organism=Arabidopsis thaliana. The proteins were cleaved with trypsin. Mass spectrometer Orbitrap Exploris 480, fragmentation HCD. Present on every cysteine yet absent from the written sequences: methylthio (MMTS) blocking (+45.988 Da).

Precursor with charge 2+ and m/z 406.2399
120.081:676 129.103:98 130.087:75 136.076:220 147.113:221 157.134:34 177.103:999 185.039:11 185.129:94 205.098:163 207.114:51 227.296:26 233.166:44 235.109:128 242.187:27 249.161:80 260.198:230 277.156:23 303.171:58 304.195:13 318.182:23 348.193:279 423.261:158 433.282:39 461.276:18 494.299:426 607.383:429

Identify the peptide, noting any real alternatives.
GFIAYIK
Estimated probability: 99%

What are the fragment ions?
177.103 is a2; 120.081 is imm(F); 607.383 is y5; 494.299 is y4; 348.193 is internal IAY; 260.198 is y2; 147.113 is y1; 136.076 is imm(Y); 205.098 is b2; 423.261 is y3; 235.109 is internal AY; 129.103 is y1-H2O; 185.129 is internal IA; 249.161 is internal YI-CO; 130.087 is y1-NH3; 207.114 is internal AY-CO; 157.134 is internal IA-CO; 242.187 is y2-H2O; 318.182 is b3; 277.156 is internal YI; 461.276 is internal IAYI; 304.195 is y5^2

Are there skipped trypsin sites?
Missed sites: 0.

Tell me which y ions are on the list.
y1, y2, y3, y4 and y5.